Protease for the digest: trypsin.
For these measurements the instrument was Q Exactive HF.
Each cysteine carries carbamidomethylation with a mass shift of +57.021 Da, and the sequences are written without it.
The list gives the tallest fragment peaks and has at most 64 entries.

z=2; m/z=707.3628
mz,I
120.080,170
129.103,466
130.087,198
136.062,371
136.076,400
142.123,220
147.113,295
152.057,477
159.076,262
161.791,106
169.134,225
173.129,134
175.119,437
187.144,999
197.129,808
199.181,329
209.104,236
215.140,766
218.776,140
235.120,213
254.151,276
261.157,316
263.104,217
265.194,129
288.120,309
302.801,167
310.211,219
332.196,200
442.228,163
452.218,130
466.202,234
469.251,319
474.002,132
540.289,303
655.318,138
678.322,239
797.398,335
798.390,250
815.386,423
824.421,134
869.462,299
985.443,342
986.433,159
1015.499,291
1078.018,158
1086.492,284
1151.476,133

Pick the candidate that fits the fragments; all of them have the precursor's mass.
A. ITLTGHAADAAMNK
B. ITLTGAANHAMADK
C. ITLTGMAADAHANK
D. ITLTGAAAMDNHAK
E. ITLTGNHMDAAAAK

Candidate C.

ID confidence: almost certain
Peak annotations:
y1-H2O: 129.103
y1-NH3: 130.087
y1: 147.113
internal TG: 159.076
a2: 187.144
b2-H2O: 197.129
internal AH: 209.104
b2: 215.140
y2: 261.157
b3-H2O: 310.211
y3: 332.196
y4-NH3: 452.218
y4: 469.251
y5: 540.289
y6: 655.318
y8: 797.398
y10: 985.443
y11: 1086.492